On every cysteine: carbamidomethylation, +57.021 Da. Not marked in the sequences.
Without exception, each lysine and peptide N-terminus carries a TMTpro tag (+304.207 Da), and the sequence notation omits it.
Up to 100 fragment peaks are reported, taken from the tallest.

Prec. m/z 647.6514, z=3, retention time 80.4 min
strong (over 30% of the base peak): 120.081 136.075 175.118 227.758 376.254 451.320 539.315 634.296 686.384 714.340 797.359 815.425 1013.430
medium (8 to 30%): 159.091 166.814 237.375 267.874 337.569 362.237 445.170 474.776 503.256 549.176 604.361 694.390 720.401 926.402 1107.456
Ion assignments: y1 +R (175.118), y4 +QAE (503.256), y5 +M (634.296), y6 +Y (797.359), y7 +E (926.402), y8 +S (1013.430), b1 +A (376.254), b2 +Y (539.315), b3 +F (686.384), b4 +E (815.425), immonium F (120.081), immonium Y (136.075)
Top candidate: AYFELSEYMQAER
Posterior probability: 99%
Other possibilities: none in contention
Modifications: only the fixed ones
Bond coverage: 10 of 12
Protein match: Cell division cycle protein 27 homolog (CDC27, P30260)
Measured neutral mass: 1939.932 Da

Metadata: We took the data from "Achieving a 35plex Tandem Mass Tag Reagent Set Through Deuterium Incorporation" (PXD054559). The sample originates from Homo sapiens. Experimental condition: material: cells. The digestion used trypsin. The fragmentation method was HCD.